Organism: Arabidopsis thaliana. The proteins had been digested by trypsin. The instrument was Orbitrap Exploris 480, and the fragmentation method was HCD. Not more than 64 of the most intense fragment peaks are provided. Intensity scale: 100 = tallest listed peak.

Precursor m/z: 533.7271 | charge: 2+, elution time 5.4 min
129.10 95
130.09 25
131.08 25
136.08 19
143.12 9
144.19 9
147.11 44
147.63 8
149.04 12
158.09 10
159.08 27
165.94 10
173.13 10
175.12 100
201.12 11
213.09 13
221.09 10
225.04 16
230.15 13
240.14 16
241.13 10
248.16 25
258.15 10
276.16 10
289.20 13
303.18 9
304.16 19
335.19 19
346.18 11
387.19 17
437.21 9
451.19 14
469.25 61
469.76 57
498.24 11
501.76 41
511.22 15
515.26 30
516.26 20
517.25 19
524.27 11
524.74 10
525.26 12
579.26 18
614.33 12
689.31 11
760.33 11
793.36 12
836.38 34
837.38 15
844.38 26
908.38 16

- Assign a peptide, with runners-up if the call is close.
  ASDDVQEM(+15.99)R (0.99)

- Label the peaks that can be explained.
  131.08: a2, 158.09: y1-NH3, 159.08: b2, 175.12: y1, 451.19: y3, 579.26: y4, 614.33: y5-CH4SO, 793.36: y6, 844.38: y7-CH4SO, 908.38: y7